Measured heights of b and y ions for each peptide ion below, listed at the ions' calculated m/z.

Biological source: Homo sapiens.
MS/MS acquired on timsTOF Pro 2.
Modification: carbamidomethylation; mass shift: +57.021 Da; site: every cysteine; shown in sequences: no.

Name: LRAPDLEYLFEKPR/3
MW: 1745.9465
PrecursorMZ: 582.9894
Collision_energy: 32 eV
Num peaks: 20
272.1717 50 y2
338.6925 94 y5++
395.2345 41 y6++
398.2216 23 b7++
400.2667 22 y3
479.7533 65 b8++
529.3093 67 y4
541.2875 45 y8++
553.3093 70 b5
666.3933 100 b6
676.3777 79 y5
786.9247 53 b13++
789.4617 78 y6
795.4359 97 b7
952.5251 34 y7
958.4993 48 b8
1071.5834 41 b9
1081.5676 43 y8
1218.6517 34 b10
1347.6943 15 b11

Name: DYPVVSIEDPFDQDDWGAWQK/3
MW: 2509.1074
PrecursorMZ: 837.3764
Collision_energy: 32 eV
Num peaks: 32
275.1714 41 y2
279.0975 15 b2
376.1503 13 b3
461.2507 42 y3
475.2187 71 b4
503.2249 43 y8++
532.2878 30 y4
567.2542 35 y9++
574.2872 68 b5
589.3093 100 y5
624.7676 21 y10++
661.3192 27 b6
746.8282 35 y12++
774.4033 21 b7
775.3886 34 y6
804.3417 62 y13++
868.8630 31 y14++
890.4155 18 y7
903.4458 35 b8
925.4050 25 y15++
968.9210 34 y16++
1005.4424 22 y8
1018.4553 25 y17++
1018.4728 16 b9
1067.9895 29 y18++
1115.5255 25 b10
1116.5159 55 y19++
1133.5011 15 y9
1248.5280 51 y10
1262.5940 13 b11
1395.5964 18 y11
1492.6492 11 y12

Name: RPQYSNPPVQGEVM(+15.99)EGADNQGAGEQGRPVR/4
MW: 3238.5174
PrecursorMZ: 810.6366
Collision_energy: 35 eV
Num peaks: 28
373.6826 56 b6++
422.2090 49 b7++
470.7354 51 b8++
520.2696 47 b9++
584.2989 50 b10++
612.8096 52 b11++
632.3151 43 b5
634.8264 28 y12++
677.3309 42 b12++
726.8651 20 b13++
727.8584 42 y14++
746.3580 63 b6
756.3691 34 y15++
800.3828 43 b14++
820.8904 74 y16++
843.4108 32 b7
864.9041 18 b15++
894.4081 66 y17++
943.9423 59 y18++
1036.9744 40 y20++
1039.5320 64 b9
1101.0037 29 y21++
1150.5378 100 y22++
1167.5906 14 b10
1199.0642 43 y23++
1200.0377 15 b23++
1224.6119 13 b11
1353.6545 21 b12

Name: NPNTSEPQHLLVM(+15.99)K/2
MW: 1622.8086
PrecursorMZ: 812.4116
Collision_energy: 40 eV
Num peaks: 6
326.1459 60 b3
619.3848 35 y5
643.2682 4 b6
981.5550 100 y8
1110.5975 38 y9
1231.6066 24 b11

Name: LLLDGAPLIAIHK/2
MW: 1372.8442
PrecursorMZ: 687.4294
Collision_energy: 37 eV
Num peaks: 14
227.1754 53 b2
284.1717 58 y2
340.2595 40 b3
397.2558 57 y3
455.2864 58 b4
468.2929 64 y4
581.3770 41 y5
583.3450 90 b6
791.5138 69 y7
793.4818 57 b8
862.5509 26 y8
919.5724 100 y9
1034.5994 50 y10
1147.6833 40 y11

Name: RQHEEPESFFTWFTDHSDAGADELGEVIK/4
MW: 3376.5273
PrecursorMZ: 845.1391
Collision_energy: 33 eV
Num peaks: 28
340.6592 66 b5++
453.7068 66 b7++
487.2637 95 y9++
488.3079 66 y4
497.2229 100 b8++
545.3293 25 y5
570.7571 63 b9++
644.2913 40 b10++
658.4134 56 y6
680.3110 79 b5
694.8151 50 b11++
787.4560 30 y7
787.8548 35 b12++
861.3890 74 b13++
902.4234 35 y17++
902.4829 52 y8
973.5201 17 y9
995.4631 57 y18++
1030.5415 58 y10
1045.9869 42 y19++
1119.5211 60 y20++
1140.5068 37 b9
1174.5038 39 b19++
1193.0553 66 y21++
1236.5713 54 y22++
1238.5331 61 b21++
1287.5753 58 b10
1349.6190 47 y24++

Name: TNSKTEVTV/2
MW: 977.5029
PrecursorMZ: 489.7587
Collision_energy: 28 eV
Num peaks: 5
548.2926 84 y5
676.3876 53 y6
763.4196 100 y7
861.4312 34 b8
877.4625 45 y8

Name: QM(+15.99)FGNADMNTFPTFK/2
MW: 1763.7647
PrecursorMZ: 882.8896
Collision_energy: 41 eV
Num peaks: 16
276.1013 51 b2
294.1812 5 y2
423.1697 30 b3
480.1911 64 b4
492.2816 100 y4
594.2341 44 b5
639.3501 79 y5
665.2712 45 b6
740.3978 72 y6
854.4407 37 y7
985.4811 50 y8
1100.5081 51 y9
1171.5452 48 y10
1273.4977 63 b11
1342.6096 70 y12
1489.6780 49 y13

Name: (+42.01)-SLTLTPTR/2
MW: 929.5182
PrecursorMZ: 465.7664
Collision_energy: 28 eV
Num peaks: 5
373.2194 96 y3
457.2657 85 b4
474.2671 100 y4
688.3988 75 y6
801.4829 49 y7

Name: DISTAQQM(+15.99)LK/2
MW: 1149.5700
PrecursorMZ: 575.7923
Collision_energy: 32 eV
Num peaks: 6
663.3494 20 y5
734.3865 82 y6
835.4342 26 y7
891.3876 19 b8
922.4662 100 y8
1004.4717 17 b9

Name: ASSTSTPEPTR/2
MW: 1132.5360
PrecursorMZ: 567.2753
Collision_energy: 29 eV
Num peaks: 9
347.1561 100 b4
373.2194 70 y3
535.2358 82 b6
599.3148 75 y5
700.3624 57 y6
787.3945 77 y7
888.4421 79 y8
975.4742 23 y9
1062.5062 64 y10